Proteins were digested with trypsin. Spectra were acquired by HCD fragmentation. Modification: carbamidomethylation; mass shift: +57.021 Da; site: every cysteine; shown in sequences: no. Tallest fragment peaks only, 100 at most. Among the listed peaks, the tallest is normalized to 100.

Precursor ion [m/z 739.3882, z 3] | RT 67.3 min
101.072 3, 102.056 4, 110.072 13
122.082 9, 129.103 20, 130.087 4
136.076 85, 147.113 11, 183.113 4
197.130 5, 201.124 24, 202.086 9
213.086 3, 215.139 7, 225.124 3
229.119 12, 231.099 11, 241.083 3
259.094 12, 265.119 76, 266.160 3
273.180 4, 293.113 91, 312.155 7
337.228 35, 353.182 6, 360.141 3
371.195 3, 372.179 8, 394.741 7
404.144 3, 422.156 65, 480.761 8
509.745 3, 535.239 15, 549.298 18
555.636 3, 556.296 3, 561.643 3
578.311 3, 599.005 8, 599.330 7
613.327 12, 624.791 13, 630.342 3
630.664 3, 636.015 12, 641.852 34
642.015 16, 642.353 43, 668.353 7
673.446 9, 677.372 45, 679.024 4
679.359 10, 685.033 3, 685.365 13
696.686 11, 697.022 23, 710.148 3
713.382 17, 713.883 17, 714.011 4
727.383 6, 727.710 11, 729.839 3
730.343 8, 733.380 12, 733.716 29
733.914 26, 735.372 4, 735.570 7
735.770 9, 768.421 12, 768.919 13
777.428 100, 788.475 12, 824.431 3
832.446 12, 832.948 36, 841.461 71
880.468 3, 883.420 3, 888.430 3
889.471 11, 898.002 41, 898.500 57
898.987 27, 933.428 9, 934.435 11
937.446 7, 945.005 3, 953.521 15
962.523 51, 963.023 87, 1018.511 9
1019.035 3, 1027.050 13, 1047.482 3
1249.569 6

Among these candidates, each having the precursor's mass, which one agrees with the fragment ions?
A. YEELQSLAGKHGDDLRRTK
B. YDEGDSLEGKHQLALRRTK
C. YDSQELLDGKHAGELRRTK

A.

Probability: 0.99
Peaks accounted for: 777.428 [y14²⁺]; 293.113 [b2]; 963.023 [y17²⁺ isotope]; 136.076 [imm Y]; 265.119 [a2]; 841.461 [y15²⁺]; 422.156 [b3]; 898.500 [y16²⁺ isotope]; 962.523 [y17²⁺]; 677.372 [y12²⁺]; 642.353 [y11²⁺ isotope]; 898.002 [y16²⁺]; 832.948 [y15-NH3²⁺]; 337.228 [y5²⁺]; 641.852 [y11²⁺]; 733.716 [prec-NH3³⁺]; 733.914 [y13²⁺]; 201.124 [SL internal]; 129.103 [y1-H2O]; 549.298 [y9²⁺]; 642.015 [y17³⁺]; 535.239 [b4]; 953.521 [y17-H2O²⁺]; 110.072 [imm H]; 1027.050 [y18²⁺]; 768.919 [y14-NH3²⁺]; 733.380 [prec-H2O³⁺]; 229.119 [DL internal]; 832.446 [y15-H2O²⁺]; 768.421 [y14-H2O²⁺]; 259.094 [EE internal]; 788.475 [y6]; 231.099 [EE-CO internal]; 147.113 [y1]; 673.446 [y5]; 480.761 [y8²⁺]; 372.179 [EEL internal]; 599.005 [y16³⁺]; 394.741 [y6²⁺]; 353.182 [ELQ-H2O internal]; 102.056 [imm E]; 130.087 [y1-NH3]; 183.113 [SL-H2O internal]; 685.033 [y18³⁺]; 241.083 [EE-H2O internal]; 101.072 [imm Q]; 371.195 [ELQ internal]; 266.160 [KH internal]; 404.144 [b3-H2O]